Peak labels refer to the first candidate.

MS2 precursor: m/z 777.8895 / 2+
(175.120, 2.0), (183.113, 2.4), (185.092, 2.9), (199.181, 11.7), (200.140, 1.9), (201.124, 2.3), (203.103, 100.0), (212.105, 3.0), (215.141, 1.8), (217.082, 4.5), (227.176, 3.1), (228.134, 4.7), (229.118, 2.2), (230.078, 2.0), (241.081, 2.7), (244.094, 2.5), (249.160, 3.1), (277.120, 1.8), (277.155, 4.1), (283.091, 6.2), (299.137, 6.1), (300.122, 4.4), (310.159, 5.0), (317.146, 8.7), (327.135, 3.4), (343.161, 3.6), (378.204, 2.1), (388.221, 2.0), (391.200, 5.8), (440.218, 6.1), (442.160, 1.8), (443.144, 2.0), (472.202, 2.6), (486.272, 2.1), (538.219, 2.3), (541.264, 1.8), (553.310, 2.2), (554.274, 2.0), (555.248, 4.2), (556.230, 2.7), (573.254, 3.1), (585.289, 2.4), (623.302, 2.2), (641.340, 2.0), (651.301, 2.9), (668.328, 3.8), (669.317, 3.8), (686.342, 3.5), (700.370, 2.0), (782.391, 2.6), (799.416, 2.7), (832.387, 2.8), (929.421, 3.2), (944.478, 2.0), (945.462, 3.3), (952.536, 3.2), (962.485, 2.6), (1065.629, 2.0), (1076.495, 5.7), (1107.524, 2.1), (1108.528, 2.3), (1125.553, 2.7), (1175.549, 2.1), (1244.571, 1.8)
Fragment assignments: y2 at 203.103 | a2 at 199.181 | y3 at 317.146 | y3-18 at 299.137 | LYY internal at 440.218 | YLN internal at 391.200 | LN internal at 228.134 | y3-17 at 300.122 | LY internal at 277.155 | b6-18 at 668.328 | b6-17 at 669.317 | LDN internal at 343.161 | b6 at 686.342 | YY internal at 327.135 | b8-17 at 945.462 | b2 at 227.176 | LY-28 internal at 249.160 | NP internal at 212.105 | y2-18 at 185.092 | b9 at 1125.553 | b7 at 799.416 | b7-17 at 782.391 | b8 at 962.485 | LDNE internal at 472.202 | NE internal at 244.094 | b5 at 585.289 | b9-17 at 1108.528 | LD-28 internal at 201.124 | LD internal at 229.118 | TLY internal at 378.204 | b8-18 at 944.478 | DN internal at 230.078 | LN-28 internal at 200.140 | TL internal at 215.141 | TLYY internal at 541.264
Possible peptides: {"LLDNETLYYLNPS": 0.99}
Precursor error: +2.0 ppm | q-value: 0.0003 | Measured neutral mass: 1553.764 Da | Residues whose order the peaks leave open: D3-E5, P12-S13

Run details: The sample: organism: Plasmodium falciparum; strain: NF54; extract: streptavidin pull-down of biotinylated proteins; method: nanoLC-MS/MS Orbitrap Exploris 480 DDA positive mode. Enzymatic digestion was performed using trypsin. Method used for fragmentation: HCD.